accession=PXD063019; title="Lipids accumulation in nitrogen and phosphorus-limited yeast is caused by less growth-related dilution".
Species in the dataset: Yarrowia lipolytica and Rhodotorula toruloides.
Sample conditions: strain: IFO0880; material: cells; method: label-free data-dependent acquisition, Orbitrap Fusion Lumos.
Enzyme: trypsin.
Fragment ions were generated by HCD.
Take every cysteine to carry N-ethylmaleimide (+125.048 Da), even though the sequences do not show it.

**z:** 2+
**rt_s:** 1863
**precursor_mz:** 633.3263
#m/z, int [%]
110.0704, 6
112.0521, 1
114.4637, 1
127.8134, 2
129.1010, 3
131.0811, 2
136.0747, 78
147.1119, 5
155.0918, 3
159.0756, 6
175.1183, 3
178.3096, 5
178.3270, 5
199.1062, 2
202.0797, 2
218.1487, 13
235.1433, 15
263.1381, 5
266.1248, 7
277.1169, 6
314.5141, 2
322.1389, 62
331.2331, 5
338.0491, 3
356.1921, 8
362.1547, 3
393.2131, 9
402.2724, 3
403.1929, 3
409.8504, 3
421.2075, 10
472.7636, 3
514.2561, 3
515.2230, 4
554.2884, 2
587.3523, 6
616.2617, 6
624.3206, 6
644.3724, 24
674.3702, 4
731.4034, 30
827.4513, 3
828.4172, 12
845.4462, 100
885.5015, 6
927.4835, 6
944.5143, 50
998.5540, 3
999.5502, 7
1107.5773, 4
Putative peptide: TGYVNSGANAIAK
Certainty: 99%
Other candidates: none
Mods: none
Matched intensity: 83%
Bond coverage: 10 of 12
Observed mass: 1264.638 Da
Specificity: one end was not made by the enzyme
Order taken from the database: T1-G2, A8-N9
Marked peaks: 129.1010 [y1-H2O], 131.0811 [a2], 136.0747 [imm(Y)], 147.1119 [y1], 159.0756 [b2], 202.0797 [internal-NS], 218.1487 [y2], 235.1433 [internal-YV-CO], 263.1381 [internal-YV], 322.1389 [b3], 331.2331 [y3], 393.2131 [a4], 402.2724 [y4], 403.1929 [b4-H2O], 421.2075 [b4], 472.7636 [y10++], 554.2884 [y11++], 587.3523 [y6], 624.3206 [parent-H2O++], 644.3724 [y7], 731.4034 [y8], 828.4172 [y9-NH3], 845.4462 [y9], 927.4835 [y10-NH3], 944.5143 [y10], 1107.5773 [y11]